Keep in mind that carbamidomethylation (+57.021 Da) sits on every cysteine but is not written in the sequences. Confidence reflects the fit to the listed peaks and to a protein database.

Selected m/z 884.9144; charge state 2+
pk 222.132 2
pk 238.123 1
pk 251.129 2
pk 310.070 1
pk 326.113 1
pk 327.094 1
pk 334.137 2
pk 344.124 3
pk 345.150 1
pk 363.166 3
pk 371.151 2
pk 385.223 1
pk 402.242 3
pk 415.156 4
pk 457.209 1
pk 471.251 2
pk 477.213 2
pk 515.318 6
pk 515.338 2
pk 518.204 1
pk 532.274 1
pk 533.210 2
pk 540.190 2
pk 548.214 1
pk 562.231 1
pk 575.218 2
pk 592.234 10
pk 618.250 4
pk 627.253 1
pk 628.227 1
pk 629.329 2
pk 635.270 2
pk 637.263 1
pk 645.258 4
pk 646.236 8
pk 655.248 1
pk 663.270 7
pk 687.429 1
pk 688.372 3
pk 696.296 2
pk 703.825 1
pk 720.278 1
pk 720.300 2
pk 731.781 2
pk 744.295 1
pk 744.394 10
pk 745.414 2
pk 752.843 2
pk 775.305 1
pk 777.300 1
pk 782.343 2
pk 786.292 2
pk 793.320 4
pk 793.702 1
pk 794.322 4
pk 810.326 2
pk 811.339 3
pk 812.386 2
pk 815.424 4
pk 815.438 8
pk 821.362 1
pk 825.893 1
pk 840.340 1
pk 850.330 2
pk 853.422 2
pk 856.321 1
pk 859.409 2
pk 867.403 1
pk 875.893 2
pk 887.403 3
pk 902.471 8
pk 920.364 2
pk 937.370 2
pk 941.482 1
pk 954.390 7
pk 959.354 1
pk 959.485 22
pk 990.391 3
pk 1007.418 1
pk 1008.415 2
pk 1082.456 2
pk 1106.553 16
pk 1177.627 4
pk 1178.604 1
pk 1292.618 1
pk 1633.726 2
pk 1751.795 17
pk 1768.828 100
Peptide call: FTNNDAFGSAGGDINIR
P(correct): 99%
Molecular formula: C75H113N23O27 | Calculated mass: 1767.8176 Da | Precursor mass error: -1.9 ppm | Intensity explained: 39% | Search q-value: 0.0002 | Organism: Caulobacter vibrioides
Ions assigned:
334.137: internal DAF
345.150: b3-18
363.166: b3
385.223: y3-17
402.242: y3
415.156: internal NNDA
471.251: y10-18^2
477.213: b4
515.338: y4
575.218: b5-17
592.234: b5
645.258: b6-18
646.236: b6-17
663.270: b6
703.825: y14^2
744.394: y7
782.343: a7
793.320: b7-17
810.326: b7
815.438: y8
850.330: b8-17
902.471: y9
937.370: b9-17
941.482: y10-18
954.390: b9
959.485: y10
1007.418: b10-18
1008.415: b10-17
1082.456: b11
1106.553: y11
1292.618: y13

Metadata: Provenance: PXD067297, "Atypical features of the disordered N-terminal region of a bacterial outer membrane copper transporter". organism=Caulobacter vibrioides NA1000. Sample details: strain: NA1000; medium: PYE. Proteins were subjected to digestion with trypsin. The peptides were measured on timsTOF Pro.